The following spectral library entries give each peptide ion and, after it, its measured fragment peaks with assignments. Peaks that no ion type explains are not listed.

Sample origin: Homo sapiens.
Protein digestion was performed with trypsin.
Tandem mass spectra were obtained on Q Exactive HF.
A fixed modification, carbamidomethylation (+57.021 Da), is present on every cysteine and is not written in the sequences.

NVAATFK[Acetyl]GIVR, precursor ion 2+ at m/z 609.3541
(86.097,34) L/I immonium
(120.081,27) F immonium
(126.091,24) K(ac)-NH3 immonium
(175.119,26) y1
(186.124,100) a2
(214.120,42) b2
(285.155,22) b3
(444.293,18) y4
(614.398,11) y5
(761.467,20) y6
(862.517,27) y7
(933.549,36) y8
(1004.587,76) y9
Confidence in the match: 99%

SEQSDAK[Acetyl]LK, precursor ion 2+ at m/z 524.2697
(84.045,43) E-H2O immonium
(84.081,36) K-NH3 immonium
(86.097,4) L/I immonium
(101.071,43) Q immonium
(102.055,8) E immonium
(126.092,60) K(ac)-NH3 immonium
(129.102,17) y1-H2O
(130.087,11) y1-NH3
(147.113,23) y1
(188.103,3) int. QS-CO
(189.087,100) a2
(198.087,3) int. QS-H2O
(199.072,8) b2-H2O
(216.098,6) int. QS
(217.082,48) b2
(242.150,9) int. AK[Acetyl]
(242.186,3) y2-H2O
(260.197,30) y2
(284.195,5) int. K[Acetyl]L
(345.140,6) b3
(357.177,9) int. DAK[Acetyl]
(402.163,9) int. QSDA
(407.226,37) y7-H2O²⁺
(430.302,28) y3
(444.209,13) int. SDAK[Acetyl]
(501.340,27) y4
(616.365,23) y5
(703.397,53) y6
(813.444,8) y7-H2O
(814.429,22) y7-NH3
(831.452,19) y7
Confidence in the match: 99%

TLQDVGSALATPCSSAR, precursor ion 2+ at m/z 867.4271
(187.144,55) a2
(244.093,59) int. QD
(458.221,42) b4
(677.301,76) y6
(778.359,57) y7
(849.383,80) y8
(962.474,59) y9
(1033.509,52) y10
(1120.529,35) y11
(1177.556,100) y12
Confidence in the match: 99%

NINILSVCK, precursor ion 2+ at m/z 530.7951
(84.081,34) K-NH3 immonium
(86.097,86) L/I immonium
(87.056,11) a1
(129.102,20) y1-H2O
(147.113,15) y1
(200.139,100) a2
(228.134,42) b2
(307.144,32) y2
(342.177,12) b3
(406.216,12) y3
(493.242,19) y4
(606.324,23) y5
Confidence in the match: 99%